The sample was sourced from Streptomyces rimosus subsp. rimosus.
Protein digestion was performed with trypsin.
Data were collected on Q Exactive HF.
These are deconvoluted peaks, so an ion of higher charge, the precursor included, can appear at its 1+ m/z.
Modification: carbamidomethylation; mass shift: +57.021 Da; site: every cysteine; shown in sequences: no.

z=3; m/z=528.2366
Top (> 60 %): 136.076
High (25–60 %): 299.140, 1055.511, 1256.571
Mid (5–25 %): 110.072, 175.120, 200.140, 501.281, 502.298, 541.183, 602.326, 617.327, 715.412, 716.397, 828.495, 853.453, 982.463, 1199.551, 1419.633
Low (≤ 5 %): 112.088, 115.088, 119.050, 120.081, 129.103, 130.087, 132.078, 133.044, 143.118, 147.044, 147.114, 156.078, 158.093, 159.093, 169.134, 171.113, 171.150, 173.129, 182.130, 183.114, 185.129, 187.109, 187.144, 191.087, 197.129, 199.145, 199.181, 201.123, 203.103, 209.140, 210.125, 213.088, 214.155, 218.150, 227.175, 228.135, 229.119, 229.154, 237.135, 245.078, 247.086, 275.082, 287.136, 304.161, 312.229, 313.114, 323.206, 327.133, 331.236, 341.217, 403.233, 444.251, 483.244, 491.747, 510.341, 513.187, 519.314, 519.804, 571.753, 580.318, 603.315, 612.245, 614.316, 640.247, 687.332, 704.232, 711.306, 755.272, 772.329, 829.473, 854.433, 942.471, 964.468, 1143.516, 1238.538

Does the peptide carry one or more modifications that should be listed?
No.

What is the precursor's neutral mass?
1581.688 Da, where the mass equals 3 times (m/z − 1.00728).

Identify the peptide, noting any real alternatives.
YYGGCEHVDVVER
Probability: 0.99
Not ruled out: none in contention

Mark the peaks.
{"imm. Y": 136.076, "y11": 1256.571, "a2": 299.140, "y7": 853.453, "y5": 617.327, "y6": 716.397, "y1": 175.120, "imm. H": 110.072, "y12": 1419.633, "y4": 502.298, "y10": 1199.551, "imm. C(cam)": 133.044, "int. HV-CO": 209.140, "y3": 403.233, "int. VV": 199.145, "int. GGC": 275.082, "int. HV": 237.135, "y1-NH3": 158.093, "int. VE-CO": 201.123, "y2": 304.161, "y8-NH3++": 483.244, "imm. R-NH3": 112.088, "int. VE": 229.119, "y8++": 491.747, "int. VV-CO": 171.150, "b2": 327.133, "y2-NH3": 287.136}

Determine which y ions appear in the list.
y1, y2, y3, y4, y5, y6, y7, y8, y10, y11 and y12.

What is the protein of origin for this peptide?
Serine hydroxymethyltransferase (glyA1, A0ABY3YXY0), residues 64 to 76.

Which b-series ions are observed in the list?
b2.

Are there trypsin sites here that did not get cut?
No missed sites.